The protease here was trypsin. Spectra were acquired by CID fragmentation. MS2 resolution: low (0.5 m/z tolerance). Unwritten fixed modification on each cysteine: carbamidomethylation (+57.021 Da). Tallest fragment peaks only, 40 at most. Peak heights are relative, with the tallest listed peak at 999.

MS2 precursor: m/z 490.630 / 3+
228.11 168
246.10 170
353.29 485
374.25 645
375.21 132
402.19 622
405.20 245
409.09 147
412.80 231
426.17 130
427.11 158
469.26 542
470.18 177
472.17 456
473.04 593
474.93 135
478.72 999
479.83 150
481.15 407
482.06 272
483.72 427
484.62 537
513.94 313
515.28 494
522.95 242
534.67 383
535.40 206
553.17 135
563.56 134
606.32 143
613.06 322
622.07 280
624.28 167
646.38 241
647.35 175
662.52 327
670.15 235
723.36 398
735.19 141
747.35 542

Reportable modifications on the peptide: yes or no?
Modifications to report: none.

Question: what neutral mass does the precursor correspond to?
From (m/z − 1.00728) × 3 we get 1468.868 Da.

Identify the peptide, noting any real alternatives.
LNVVPTVTMLGVVK
Confidence in the match: 0.99

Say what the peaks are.
228.11 b2 or y2-H2O, 246.10 y2, 353.29 b7-H2O²⁺, 374.25 y7²⁺, 402.19 y4, 412.80 b8²⁺, 426.17 b4, 469.26 b9-H2O²⁺, 478.72 b9²⁺, 484.62 parent-H2O³⁺, 515.28 y5, 522.95 y10²⁺, 534.67 b10²⁺, 563.56 b11²⁺ or y11-H2O²⁺, 606.32 b6-H2O, 613.06 b12²⁺, 622.07 y12²⁺, 624.28 b6, 646.38 y6, 662.52 b13²⁺, 723.36 b7, 747.35 y7

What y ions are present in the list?
y2, y4, y5, y6, y7, y10 and y12.

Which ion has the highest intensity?
m/z: 478.72 | Ion: b9²⁺ | Description: the first 9 residues (LNVVPTVTM), charge 2+